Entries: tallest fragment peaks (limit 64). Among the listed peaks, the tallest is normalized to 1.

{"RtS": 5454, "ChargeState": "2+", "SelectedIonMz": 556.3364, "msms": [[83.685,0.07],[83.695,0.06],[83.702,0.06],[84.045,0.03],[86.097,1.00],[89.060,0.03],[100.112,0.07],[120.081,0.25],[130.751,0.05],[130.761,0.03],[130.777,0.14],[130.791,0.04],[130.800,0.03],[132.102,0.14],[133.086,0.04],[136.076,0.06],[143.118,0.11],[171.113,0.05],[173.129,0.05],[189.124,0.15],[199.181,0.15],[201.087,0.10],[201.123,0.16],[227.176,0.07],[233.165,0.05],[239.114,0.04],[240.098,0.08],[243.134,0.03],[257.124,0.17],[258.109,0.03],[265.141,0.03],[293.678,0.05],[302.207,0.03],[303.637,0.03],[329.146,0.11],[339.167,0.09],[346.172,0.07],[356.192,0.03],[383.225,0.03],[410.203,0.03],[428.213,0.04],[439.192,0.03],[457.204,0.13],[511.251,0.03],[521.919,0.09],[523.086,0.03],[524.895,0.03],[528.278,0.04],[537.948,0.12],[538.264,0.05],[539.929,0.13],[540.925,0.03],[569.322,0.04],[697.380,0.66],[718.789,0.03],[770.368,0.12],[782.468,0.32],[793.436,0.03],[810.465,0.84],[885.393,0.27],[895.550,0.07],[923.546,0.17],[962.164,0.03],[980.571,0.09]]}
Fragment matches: 132.102 is y1 | 189.124 is y2 | 302.207 is y3 | 569.322 is b5 | 697.380 is b6 | 810.465 is b7 | 923.546 is b8 | 980.571 is b9 | 171.113 is y2-18 | 383.225 is b3-18 | 793.436 is b7-17 | 782.468 is a7 | 895.550 is a8 | 199.181 is int. LL-28 | 227.176 is int. LL | 84.045 is imm Q-17 | 86.097 is imm L/I
Sequence: MRLPAQLLGL
Assignment confidence: near certain, 99%
PTMs: none
Molecular formula: C50H90N14O12S
Theoretical neutral mass: 1110.6583 Da
Mass error: -0.1 ppm
Bond coverage: 5 of 9
Order not fixed by the main ion series: M1-A5

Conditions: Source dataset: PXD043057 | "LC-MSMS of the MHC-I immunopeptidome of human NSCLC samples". The sample is from Homo sapiens. Conditions of this sample: material: lung tumor tissue; clinical group: non-small cell lung carcinoma; extract: MHC class I immunoprecipitation (W6/32), eluted peptides. The peptides were not produced by a protease digestion step. Spectra from orbitrap.